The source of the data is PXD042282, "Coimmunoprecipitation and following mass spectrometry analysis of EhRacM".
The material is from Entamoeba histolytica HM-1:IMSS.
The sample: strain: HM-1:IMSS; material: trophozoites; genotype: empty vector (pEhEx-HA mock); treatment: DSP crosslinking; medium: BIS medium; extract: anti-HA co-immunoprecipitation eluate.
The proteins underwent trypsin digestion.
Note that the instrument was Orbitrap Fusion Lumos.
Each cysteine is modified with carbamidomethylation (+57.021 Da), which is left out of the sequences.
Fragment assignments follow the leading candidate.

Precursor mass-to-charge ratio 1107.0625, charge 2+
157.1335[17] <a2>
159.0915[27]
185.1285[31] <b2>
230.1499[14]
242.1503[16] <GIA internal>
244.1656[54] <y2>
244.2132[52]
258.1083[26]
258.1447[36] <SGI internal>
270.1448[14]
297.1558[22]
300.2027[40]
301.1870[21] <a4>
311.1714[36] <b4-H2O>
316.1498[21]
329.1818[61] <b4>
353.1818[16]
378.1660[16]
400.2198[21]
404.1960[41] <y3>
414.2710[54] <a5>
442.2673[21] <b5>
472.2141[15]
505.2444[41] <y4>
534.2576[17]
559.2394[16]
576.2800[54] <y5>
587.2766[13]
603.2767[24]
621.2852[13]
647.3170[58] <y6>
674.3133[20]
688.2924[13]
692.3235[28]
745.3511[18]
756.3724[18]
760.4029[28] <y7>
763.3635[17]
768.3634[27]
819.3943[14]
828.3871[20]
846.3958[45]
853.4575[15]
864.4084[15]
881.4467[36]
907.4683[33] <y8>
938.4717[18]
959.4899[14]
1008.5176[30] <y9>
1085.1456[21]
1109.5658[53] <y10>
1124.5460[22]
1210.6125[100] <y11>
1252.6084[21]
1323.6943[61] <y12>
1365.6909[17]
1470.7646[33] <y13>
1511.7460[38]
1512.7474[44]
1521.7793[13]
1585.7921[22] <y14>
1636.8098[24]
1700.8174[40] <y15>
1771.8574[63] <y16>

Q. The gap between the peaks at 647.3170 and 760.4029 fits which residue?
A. The difference is 113.0859, which corresponds to leucine or isoleucine (L/I), residue mass 113.0841.

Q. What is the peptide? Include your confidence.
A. LASGIADDFLTTTFLAATCPK, almost certain

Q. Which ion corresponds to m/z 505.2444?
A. m/z 505.2444: y4, the last 4 residues (TCPK), charge 1+.